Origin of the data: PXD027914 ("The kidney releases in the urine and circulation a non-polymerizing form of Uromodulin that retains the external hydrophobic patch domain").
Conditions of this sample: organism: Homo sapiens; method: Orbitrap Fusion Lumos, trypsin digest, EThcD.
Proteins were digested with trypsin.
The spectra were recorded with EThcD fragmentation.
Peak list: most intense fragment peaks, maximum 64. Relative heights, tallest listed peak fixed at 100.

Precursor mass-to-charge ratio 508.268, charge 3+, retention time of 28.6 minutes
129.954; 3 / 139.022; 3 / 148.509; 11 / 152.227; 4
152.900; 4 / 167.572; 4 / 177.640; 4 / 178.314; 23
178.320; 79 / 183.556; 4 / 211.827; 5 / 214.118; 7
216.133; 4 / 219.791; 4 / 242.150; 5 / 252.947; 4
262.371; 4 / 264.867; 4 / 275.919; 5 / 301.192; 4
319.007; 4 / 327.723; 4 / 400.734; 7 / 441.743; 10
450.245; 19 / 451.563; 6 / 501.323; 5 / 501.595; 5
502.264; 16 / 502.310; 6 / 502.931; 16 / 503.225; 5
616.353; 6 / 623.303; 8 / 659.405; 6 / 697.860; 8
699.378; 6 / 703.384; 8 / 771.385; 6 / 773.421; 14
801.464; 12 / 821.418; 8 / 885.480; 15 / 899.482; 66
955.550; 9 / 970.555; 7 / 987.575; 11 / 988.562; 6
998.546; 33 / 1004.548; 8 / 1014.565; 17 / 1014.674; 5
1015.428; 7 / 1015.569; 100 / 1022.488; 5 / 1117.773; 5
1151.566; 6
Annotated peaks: y5 (623.303), z7 (821.418), z9 (1022.488), c5 (502.310), c6 (616.353), c7 (703.384), c10 (1004.548), c11 (1151.566), b9-18(2+) (441.743), prec-18(3+) (502.264)
Match: RAGVTNSTISM[Oxidation]IEK
Match probability: 90%
Chemical formula: C62H111N19O23S; Explained intensity: 12%; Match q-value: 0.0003; Precursor neutral mass: 1521.782 Da; Stretches of unproven order: R1-T5, T8-I9, I12-K14